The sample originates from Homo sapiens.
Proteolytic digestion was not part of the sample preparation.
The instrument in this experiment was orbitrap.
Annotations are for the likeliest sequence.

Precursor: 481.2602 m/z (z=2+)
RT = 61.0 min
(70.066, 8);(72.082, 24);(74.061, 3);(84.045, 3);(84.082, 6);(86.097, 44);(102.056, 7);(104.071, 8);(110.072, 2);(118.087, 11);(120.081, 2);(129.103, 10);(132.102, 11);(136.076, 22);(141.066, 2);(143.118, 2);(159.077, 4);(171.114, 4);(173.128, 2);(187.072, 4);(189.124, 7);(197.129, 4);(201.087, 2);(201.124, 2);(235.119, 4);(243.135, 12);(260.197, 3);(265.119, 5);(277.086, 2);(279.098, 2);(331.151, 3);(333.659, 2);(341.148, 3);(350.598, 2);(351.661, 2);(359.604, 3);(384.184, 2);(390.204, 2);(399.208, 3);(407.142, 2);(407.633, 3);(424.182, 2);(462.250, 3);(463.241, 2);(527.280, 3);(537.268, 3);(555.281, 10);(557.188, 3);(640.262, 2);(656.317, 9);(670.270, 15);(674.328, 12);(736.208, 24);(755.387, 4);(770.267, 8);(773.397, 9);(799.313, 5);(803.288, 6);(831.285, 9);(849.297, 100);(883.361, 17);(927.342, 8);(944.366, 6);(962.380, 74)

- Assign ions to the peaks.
  m/z 118.087: y1
m/z 189.124: y2
m/z 235.119: b2
m/z 462.250: b4
m/z 674.328: b6
m/z 773.397: b7
m/z 171.114: y2-H2O
m/z 331.151: b3-H2O
m/z 656.317: b6-H2O
m/z 755.387: b7-H2O
m/z 537.268: int. PNIPD
m/z 70.066: imm. P
m/z 72.082: imm. V
m/z 86.097: imm. L/I
m/z 110.072: imm. H

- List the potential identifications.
  HPNIPDVAV, confident

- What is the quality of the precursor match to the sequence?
  m/z (calc) = 481.2587; error = +3.1 ppm.

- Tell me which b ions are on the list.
  b2, b4, b6 and b7.

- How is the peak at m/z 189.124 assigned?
  Identity of m/z 189.124: y2 - the last 2 residues (AV), charge 1+.